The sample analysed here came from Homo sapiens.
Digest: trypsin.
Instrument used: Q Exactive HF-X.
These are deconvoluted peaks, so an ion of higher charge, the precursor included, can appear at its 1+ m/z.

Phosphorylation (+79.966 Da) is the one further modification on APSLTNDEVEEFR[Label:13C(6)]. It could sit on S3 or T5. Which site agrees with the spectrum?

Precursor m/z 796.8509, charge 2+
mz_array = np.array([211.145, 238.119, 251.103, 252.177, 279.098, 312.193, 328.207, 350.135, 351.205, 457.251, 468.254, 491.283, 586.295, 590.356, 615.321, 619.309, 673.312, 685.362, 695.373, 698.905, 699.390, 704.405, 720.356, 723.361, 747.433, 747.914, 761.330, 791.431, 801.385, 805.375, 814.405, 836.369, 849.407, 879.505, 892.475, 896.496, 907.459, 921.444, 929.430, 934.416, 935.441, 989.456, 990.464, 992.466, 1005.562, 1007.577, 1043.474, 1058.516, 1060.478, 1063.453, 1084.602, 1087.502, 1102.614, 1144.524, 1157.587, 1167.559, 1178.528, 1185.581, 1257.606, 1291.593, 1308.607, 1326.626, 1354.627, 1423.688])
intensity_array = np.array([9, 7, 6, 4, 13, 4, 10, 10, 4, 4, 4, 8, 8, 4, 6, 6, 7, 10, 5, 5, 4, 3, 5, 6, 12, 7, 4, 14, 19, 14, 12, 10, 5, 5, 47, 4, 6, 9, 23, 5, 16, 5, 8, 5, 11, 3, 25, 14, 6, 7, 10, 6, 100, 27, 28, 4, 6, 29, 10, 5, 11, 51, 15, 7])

For y9 at 1144.524 and y10 at 1257.606, S3 gives a match and placement on T5 gives none. S3 is the site: APS[Phospho]LTNDEVEEFR[Label:13C(6)].

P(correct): 0.99
Peak annotations:
238.119: b3-H3PO4
328.207: y2
351.205: b4-H3PO4
457.251: y3
586.295: y4
685.362: y5
761.330: y12++
814.405: y6
929.430: y7
1043.474: y8
1144.524: y9
1257.606: y10
1326.626: y11-H3PO4
1423.688: y12-H3PO4